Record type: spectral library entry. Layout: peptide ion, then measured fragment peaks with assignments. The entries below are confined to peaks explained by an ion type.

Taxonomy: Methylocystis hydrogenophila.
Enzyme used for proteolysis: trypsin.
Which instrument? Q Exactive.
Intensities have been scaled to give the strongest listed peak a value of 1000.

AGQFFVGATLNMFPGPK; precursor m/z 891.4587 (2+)
• (1525.789;82) y14
• (1378.720;240) y13
• (1231.650;416) y12
• (1132.582;809) y11
• (1115.564;61) y11-NH3
• (1075.560;139) y10
• (1004.522;192) y9
• (903.474;120) y8
• (882.450;71) prec-H2O++
• (790.390;153) y7
• (676.348;205) y6
• (650.329;70) b6
• (633.304;54) b6-NH3
• (551.260;179) b5
• (545.308;234) y5
• (534.232;88) b5-NH3
• (523.268;109) a5
• (506.242;179) int LNMF
• (423.202;60) int QFF
• (404.193;225) b4
• (398.240;1000) y4
• (394.214;65) int FFV
• (380.229;43) y4-H2O
• (376.198;102) a4
• (333.155;59) int GQF
• (301.187;73) y3
• (295.144;191) int FF
• (276.134;62) int QF
• (267.149;92) int FF-CO
• (257.124;442) b3
• (248.140;46) int QF-CO
• (244.166;86) y2
• (229.130;41) a3
• (186.088;86) int GQ
• (129.066;86) b2
Match confidence: 99%

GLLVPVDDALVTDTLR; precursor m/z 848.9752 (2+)
• (1413.760;29) y13
• (1314.690;1000) y12
• (1217.630;52) y11
• (1118.570;107) y10
• (1003.539;56) y9
• (888.519;71) y8
• (817.481;58) y7
• (707.380;39) y13++
• (704.395;79) y6
• (657.849;194) y12++
• (611.308;34) int PVDDAL
• (605.325;72) y5
• (498.220;31) int PVDDA
• (427.184;38) int PVDD
• (389.251;43) y3
• (383.266;78) b4
• (355.270;47) a4
• (284.197;686) b3
• (197.128;58) int VP
• (185.129;46) int AL
• (175.120;82) y1
• (171.113;141) b2
• (169.134;89) int VP-CO
• (157.134;33) int AL-CO
• (143.118;106) a2
Match confidence: 99%

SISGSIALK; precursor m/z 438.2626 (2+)
• (675.403;421) y7
• (657.395;11) y7-H2O
• (588.373;34) y6
• (444.318;12) y4
• (429.257;14) prec-H2O++
• (345.177;16) b4
• (331.234;54) y3
• (329.182;12) int GSIA
• (327.166;17) b4-H2O
• (317.182;14) a4
• (260.197;40) y2
• (232.093;12) int SGS
• (201.123;139) b2
• (173.128;1000) a2
• (147.113;35) y1
• (129.102;26) y1-H2O
• (86.097;218) immonium L/I
• (84.082;21) immonium K-NH3
Match confidence: 99%